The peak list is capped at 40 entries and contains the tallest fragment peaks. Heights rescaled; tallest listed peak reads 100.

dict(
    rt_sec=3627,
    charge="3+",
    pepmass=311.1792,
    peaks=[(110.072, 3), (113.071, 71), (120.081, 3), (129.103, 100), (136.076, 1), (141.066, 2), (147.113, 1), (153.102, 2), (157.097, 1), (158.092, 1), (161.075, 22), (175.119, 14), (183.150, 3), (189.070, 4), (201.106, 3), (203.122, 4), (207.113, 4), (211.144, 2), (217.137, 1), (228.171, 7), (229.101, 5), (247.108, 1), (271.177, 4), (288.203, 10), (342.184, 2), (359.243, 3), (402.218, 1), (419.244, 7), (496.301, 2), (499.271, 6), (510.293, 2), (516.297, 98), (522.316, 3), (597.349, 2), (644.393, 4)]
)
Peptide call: GMVKPMIR (0.99)
Elemental formula: C40H74N12O9S2
Error: +1.6 ppm
Intensity explained: 47%
Bonds covered: 6 of 7
Protein: Afadin (AFDN, P55196)
Species: Homo sapiens
Neutral mass: 930.516 Da
Order not fixed by the main ion series: G1-M2
Peak labels: 158.092 y1-NH3 | 161.075 a2 | 175.119 y1 | 189.070 b2 | 201.106 int. PM-CO | 228.171 int. VK | 229.101 int. PM | 271.177 y2-NH3 | 288.203 y2 | 342.184 int. PMI | 402.218 y3-NH3 | 419.244 y3 | 499.271 y4-NH3 | 516.297 y4 | 644.393 y5

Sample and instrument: The sample analysed here came from Homo sapiens. The protease here was trypsin. Acquired with HCD fragmentation.